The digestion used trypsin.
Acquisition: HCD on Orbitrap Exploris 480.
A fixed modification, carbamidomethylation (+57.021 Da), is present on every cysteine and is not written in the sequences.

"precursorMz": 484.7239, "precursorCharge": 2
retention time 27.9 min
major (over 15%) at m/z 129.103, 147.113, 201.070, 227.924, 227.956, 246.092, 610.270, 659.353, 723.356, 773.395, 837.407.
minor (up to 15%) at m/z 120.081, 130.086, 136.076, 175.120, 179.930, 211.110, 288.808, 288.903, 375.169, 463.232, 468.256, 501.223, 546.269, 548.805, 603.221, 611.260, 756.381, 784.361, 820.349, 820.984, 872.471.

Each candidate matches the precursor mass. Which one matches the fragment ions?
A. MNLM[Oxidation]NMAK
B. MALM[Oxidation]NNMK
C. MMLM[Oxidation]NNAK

MNLM[Oxidation]NMAK (A).

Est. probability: 90%
Not ruled out: MNLMNM[Oxidation]AK (10%)
Labelled peaks for the first candidate: y1-H2O (129.103); y1-NH3 (130.086); y1 (147.113); b2 (246.092); internal-NLM[Oxidation] (375.169); y4 (463.232); y5-CH4SO (546.269); b5-NH3 (603.221); y5 (610.270); y6-CH4SO (659.353); y6 (723.356); y7-CH4SO (773.395); y7 (837.407)